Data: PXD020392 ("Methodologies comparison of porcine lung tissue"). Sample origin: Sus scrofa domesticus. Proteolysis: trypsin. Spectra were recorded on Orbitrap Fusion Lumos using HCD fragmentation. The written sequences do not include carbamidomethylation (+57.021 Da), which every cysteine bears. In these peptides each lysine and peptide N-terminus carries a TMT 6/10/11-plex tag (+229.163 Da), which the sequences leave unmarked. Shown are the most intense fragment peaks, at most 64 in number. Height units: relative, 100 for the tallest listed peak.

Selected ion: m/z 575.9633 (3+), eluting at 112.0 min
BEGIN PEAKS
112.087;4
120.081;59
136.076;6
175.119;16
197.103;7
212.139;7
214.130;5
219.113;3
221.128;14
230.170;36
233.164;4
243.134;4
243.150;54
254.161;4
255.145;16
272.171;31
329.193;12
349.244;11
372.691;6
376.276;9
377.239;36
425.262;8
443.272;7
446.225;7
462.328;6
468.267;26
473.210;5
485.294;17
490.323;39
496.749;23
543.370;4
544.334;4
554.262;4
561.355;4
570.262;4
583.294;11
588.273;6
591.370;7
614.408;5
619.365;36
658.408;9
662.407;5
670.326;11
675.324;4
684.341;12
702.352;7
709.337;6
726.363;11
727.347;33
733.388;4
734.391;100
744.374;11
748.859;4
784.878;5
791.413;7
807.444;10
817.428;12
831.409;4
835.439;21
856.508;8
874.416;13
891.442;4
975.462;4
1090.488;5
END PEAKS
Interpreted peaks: imm(R-NH3) (112.09) | imm(F) (120.08) | y1+ (175.12) | int(GR) (214.13) | tag ion (230.17) | int(LE) (243.13) | y4++ (243.15) | y2-H2O+ (254.16) | y2-NH3+ (255.15) | y2+ (272.17) | a1+ (349.24) | y7++ (372.69) | b1+ (377.24) | y8++ (446.23) | a2+ (462.33) | y4-NH3+ (468.27) | y4+ (485.29) | b2+ (490.32) | y9++ (496.75) | y10++ (554.26) | y5-NH3+ (583.29) | a3+ (591.37) | b3+ (619.37) | y6-NH3+ (670.33) | y12++ (675.32) | y7-H2O+ (726.36) | y7-NH3+ (727.35) | b4+ (734.39) | y7+ (744.37) | a5+ (807.44) | b5-H2O+ (817.43) | b5+ (835.44) | y8-NH3+ (874.42) | y8+ (891.44) | y9-NH3+ (975.46) | y10-NH3+ (1090.49)
Leading candidate: FLEDTFGSDGRPR
Reliability: 99%
Modified residues: only the fixed ones
Formula: C73[13C]4H117N20[15N]O24
Calculated mass: 1724.8685 Da
Error: -0.2 ppm
Explained intensity: 80%
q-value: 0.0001
Measured neutral mass: 1724.868 Da